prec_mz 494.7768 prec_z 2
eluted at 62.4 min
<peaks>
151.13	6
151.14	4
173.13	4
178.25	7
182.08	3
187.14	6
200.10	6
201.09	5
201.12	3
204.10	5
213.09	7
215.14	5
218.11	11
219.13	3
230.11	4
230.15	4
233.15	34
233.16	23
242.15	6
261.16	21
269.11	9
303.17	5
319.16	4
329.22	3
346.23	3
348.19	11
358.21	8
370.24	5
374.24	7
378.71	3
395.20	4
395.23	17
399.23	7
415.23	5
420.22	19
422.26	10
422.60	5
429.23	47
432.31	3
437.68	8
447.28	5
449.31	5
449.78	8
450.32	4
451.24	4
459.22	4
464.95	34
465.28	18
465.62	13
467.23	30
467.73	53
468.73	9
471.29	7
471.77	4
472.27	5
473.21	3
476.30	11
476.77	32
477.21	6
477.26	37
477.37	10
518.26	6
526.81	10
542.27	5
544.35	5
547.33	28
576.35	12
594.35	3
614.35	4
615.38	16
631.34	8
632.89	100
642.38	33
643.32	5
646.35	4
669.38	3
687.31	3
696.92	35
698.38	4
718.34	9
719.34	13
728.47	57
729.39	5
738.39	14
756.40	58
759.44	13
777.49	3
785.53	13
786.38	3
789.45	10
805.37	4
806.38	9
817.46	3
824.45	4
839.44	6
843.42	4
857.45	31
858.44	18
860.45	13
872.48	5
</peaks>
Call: SHAVFTITI - 0.99
Chemical formula: C46H73N11O13; Theoretical neutral mass: 987.5389 Da; Precursor error: +0.1 ppm; Intensity explained: 20%; From protein: Kinesin-like protein KIF15 (KIF15, Q9NS87); Protein's organism: Homo sapiens; Stretches of unproven order: S1-V4
Fragment assignments: {"233.15": "y2 +TI", "346.23": "y3 +I", "447.28": "y4 +T", "594.35": "y5 +F", "395.20": "b4", "542.27": "b5 +F", "643.32": "b6 +T", "756.40": "b7 +I", "378.71": "b7++", "857.45": "b8 +T", "429.23": "b8++", "215.14": "y2-H2O", "738.39": "b7-H2O", "839.44": "b8-H2O", "420.22": "b8-H2O++"}
Likely interfering peptide: SLFPGKLEV/2 at m/z 495.29, with b2 201.12, b3 348.19, y6 642.38, y7 789.45, b8 872.48

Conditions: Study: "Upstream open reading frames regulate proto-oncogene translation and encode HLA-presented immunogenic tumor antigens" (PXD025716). The sample comes from Homo sapiens. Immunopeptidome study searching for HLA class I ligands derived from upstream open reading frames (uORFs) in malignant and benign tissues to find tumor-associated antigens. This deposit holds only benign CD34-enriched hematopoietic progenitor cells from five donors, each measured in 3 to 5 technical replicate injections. Recorded for this sample: material: CD34-enriched hematopoietic progenitor cells from mobilized blood; clinical group: benign (no hematological malignancy); extract: HLA class I peptides (W6/32 immunoaffinity); method: nano-LC-MS/MS, Orbitrap Fusion Lumos, CID, positive. The peptides under study were measured in the absence of a protease digestion step. The peptide ions were fragmented by CID.